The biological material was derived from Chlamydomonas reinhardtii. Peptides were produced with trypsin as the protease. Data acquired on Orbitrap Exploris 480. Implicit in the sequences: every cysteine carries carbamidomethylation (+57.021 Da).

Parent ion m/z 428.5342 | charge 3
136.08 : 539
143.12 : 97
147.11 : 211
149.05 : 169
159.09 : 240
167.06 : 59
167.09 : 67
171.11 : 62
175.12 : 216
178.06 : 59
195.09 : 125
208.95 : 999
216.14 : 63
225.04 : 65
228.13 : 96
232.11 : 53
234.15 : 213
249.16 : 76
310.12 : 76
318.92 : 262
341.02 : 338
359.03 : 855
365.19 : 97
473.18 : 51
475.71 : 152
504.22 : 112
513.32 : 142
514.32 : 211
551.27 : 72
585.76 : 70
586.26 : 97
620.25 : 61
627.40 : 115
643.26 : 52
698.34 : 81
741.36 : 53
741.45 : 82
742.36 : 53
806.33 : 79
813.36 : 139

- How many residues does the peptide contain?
  It contains 10 residues.

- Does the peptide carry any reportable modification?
  No.

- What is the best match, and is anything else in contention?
  LYGHDFWMSK
Confidence: 0.99
Not ruled out: nothing close

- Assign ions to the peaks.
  {"Y immonium": 136.08, "y1": 147.11, "W immonium": 159.09, "y2-H2O": 216.14, "y2": 234.15, "a2": 249.16, "internal-GHD": 310.12, "y3": 365.19, "internal-YGHD": 473.18, "y7++": 475.71, "y8++": 504.22, "y4": 551.27, "y9++": 585.76, "y9++ isotope": 586.26, "y5": 698.34, "y6": 813.36}

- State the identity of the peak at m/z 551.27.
  Identity of m/z 551.27: y4 - the last 4 residues (WMSK), charge 1+.

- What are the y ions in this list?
  y1, y2, y3, y4, y5, y6, y7, y8 and y9.

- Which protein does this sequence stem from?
  FAD-binding domain-containing protein (CHLRE_16g690431v5, A8JAG1), residues 404 to 413.